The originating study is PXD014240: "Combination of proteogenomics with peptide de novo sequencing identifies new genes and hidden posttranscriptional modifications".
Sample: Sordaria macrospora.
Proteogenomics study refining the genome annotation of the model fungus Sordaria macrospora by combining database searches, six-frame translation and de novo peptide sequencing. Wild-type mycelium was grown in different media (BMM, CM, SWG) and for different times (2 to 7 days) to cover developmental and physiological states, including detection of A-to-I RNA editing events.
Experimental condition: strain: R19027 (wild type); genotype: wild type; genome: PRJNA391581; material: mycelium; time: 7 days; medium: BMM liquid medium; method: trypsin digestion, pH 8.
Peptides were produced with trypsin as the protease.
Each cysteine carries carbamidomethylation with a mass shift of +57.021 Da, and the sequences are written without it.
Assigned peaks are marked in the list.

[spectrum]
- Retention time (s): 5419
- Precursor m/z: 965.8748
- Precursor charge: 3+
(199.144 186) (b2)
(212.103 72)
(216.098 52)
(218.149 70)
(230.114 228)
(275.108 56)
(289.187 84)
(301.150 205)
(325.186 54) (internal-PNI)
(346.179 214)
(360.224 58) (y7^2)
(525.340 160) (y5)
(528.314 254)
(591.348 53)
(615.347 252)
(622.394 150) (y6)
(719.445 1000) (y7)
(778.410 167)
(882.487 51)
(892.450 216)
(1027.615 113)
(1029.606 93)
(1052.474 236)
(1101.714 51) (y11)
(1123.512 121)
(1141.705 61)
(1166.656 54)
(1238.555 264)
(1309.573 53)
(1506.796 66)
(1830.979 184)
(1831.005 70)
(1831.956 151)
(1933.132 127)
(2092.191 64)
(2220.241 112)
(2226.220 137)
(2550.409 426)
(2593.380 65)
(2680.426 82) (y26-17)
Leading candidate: VVMPNIYASNGLIHAVDGILVPPPPALK (toss-up, 60%)
Further peaks fit a co-eluting peptide: TQALDDTVNAAVSVGIHFAVAAGNDNADACNYSPAAAAK, 4+, precursor 965.96. Ions: 218.149 y2; 230.114 b2; 289.187 y3; 301.150 b3; 528.314 y6; 615.347 y7; 778.410 y8; 892.450 y9; 1238.555 y12